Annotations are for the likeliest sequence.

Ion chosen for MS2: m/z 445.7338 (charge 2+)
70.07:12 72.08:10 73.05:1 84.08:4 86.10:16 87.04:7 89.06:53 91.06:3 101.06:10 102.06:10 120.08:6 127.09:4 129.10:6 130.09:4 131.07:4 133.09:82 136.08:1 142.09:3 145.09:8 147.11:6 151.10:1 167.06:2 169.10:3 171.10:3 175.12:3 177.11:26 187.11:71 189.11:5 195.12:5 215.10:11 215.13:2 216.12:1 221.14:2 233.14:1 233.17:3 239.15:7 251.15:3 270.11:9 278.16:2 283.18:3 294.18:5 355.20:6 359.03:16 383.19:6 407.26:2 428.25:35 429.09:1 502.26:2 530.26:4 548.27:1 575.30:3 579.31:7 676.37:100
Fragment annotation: 70.07 immonium P | 72.08 immonium V | 84.08 immonium K-NH3 | 86.10 immonium L/I | 120.08 immonium F | 129.10 y1-H2O | 130.09 y1-NH3 | 147.11 y1 | 187.11 a2 | 215.10 b2 | 270.11 internal-PGD | 294.18 y2 | 383.19 internal-PGDI | 407.26 y3 | 530.26 internal-PGDIF | 579.31 y5 | 676.37 y6
Peptide: DVPGDIFK 99%
Monoisotopic mass: 889.4545 Da
Precursor mass error: -1.7 ppm
Intensity explained: 46%
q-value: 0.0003
Precursor neutral mass: 889.453 Da
Order not shown by the fragments: D1-V2, G4-D5

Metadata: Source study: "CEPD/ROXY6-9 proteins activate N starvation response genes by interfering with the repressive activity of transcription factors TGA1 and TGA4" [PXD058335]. Source species: Arabidopsis thaliana. The sample was digested using trypsin. MS used: Q Exactive HF. Multiply charged fragments may be listed at their singly charged m/z, since the data were charge-deconvoluted.